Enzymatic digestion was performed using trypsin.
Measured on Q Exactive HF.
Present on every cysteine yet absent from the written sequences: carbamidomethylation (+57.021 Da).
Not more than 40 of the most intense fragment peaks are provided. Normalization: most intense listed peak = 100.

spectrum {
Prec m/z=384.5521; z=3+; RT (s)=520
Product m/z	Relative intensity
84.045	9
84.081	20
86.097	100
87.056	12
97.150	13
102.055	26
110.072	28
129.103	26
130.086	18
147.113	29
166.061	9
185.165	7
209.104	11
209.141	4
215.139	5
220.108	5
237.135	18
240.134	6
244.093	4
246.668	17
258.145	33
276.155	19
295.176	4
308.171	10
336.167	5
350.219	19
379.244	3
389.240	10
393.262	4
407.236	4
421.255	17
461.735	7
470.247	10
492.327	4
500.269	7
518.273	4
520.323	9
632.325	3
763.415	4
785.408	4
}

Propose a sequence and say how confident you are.
LVHAVNEIEK
Probability correct: 0.99
Also possible: none found

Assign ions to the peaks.
86.097: imm(L/I), 258.145: y2-H2O, 147.113: y1, 110.072: imm(H), 102.055: imm(E), 129.103: y1-H2O, 84.081: imm(K-NH3), 350.219: b3, 276.155: y2, 237.135: internal VH, 130.086: y1-NH3, 421.255: b4, 87.056: imm(N), 209.104: internal HA, 470.247: y8++, 308.171: internal VHA, 389.240: y3, 520.323: b5, 84.045: imm(E-H2O), 185.165: a2, 461.735: y8-NH3++, 500.269: y4-H2O, 244.093: internal NE, 763.415: b7, 393.262: a4, 209.141: internal VH-CO, 785.408: y7-NH3, 492.327: a5, 632.325: y5

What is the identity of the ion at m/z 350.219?
m/z 350.219 is labelled b3, which refers to the first 3 residues (LVH), charge 1+.

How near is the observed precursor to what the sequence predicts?
The error is -0.1 ppm, given a calculated m/z of 384.5522.

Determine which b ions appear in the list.
b3, b4, b5 and b7.